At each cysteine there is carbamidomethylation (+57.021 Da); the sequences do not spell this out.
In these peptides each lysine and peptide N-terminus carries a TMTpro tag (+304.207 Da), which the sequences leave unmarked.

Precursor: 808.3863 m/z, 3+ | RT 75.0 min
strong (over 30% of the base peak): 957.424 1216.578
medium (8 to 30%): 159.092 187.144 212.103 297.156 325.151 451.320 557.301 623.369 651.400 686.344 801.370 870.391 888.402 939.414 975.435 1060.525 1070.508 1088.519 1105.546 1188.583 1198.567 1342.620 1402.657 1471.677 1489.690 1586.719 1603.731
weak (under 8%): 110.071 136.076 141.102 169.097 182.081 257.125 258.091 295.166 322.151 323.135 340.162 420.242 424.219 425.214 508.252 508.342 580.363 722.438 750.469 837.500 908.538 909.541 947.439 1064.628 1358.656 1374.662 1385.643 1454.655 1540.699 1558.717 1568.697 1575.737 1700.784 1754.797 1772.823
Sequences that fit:
#1 DHEDSSLQWSNPAQQTLY - 99%
Elemental formula: C99[13C]7H156N26[15N]2O37; Calculated monoisotopic mass: 2422.1362 Da; Mass error: +0.4 ppm; Share of listed intensity explained: 73%; Protein match: Cell adhesion molecule 3 (Cadm3, Q1WIM3); Position in protein: 52-69; Protein's organism: Rattus norvegicus; Measured neutral mass: 2422.137 Da; Order not shown by the fragments: A13-T16
Ion assignments: 182.081 y1 +Y, 295.166 y2 +L, 420.242 b1 +D, 557.301 b2 +H, 686.344 b3 +E, 801.370 b4 +D, 888.402 b5 +S, 975.435 b6 +S, 1088.519 b7 +L, 1216.578 b8 +Q, 1402.657 b9 +W, 1489.690 b10 +S, 1603.731 b11 +N, 1700.784 b12 +P, 870.391 b5-H2O, 957.424 b6-H2O, 1070.508 b7-H2O, 1198.567 b8-H2O, 1385.643 b9-NH3, 1471.677 b10-H2O, 1586.719 b11-NH3, 1754.797 b13-NH3, 947.439 a6, 1060.525 a7, 1188.583 a8, 1374.662 a9, 1575.737 a11, 141.102 internal PA-CO, 169.097 internal PA, 212.103 internal NP, 257.125 internal QQ, 297.156 internal PAQ, 425.214 internal PAQQ, 110.071 Imm-H, 136.076 Imm-Y, 159.092 Imm-W

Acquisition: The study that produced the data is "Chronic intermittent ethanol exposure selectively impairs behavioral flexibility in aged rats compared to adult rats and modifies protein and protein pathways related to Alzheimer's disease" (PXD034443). The origin of the sample is Rattus norvegicus. Protease: trypsin. MS instrument: Q Exactive HF.